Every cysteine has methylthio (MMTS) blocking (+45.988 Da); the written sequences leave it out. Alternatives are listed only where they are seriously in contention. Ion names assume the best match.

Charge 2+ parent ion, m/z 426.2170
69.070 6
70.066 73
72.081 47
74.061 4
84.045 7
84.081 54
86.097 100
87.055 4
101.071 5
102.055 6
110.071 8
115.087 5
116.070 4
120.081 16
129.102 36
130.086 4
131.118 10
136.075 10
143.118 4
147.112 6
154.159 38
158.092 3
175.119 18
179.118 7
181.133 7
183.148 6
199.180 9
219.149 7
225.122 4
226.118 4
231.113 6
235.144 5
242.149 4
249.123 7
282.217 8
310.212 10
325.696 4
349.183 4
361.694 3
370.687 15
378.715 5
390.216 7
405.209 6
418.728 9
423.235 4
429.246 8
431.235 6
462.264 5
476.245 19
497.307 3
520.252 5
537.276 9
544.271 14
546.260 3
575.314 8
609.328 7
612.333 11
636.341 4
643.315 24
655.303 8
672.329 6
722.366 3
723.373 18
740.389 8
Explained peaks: 175.12 is y1 +R, 405.21 is y3 +TE, 476.25 is y4 +A, 575.31 is y5 +V, 361.69 is y6^2 +F, 158.09 is y1-NH3, 102.06 is a1, 249.12 is a2, 72.08 is imm. V, 74.06 is imm. T, 84.05 is imm. E-H2O, 120.08 is imm. F
Best match: EFVATER (near certain)
Modified residues: none
Monoisotopic mass: 850.4185 Da
Matched intensity: 19%
Bond coverage: 5 of 6
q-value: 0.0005
From protein: Cell division control protein 24 (CDC24, P11433)
Residues: 285-291
Likely interfering peptide: ESVNTFR/2 at m/z 426.71, with 423.24 is y3, 537.28 is y4, 636.34 is y5, 723.37 is y6

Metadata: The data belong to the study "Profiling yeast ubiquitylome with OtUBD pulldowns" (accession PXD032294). Organism: Saccharomyces cerevisiae. Recorded for this sample: material: whole cell lysate, affinity pulldown eluate; medium: YPD; time: mid-exponential phase. The peptides come from proteins digested with trypsin. Instrument = Q Exactive.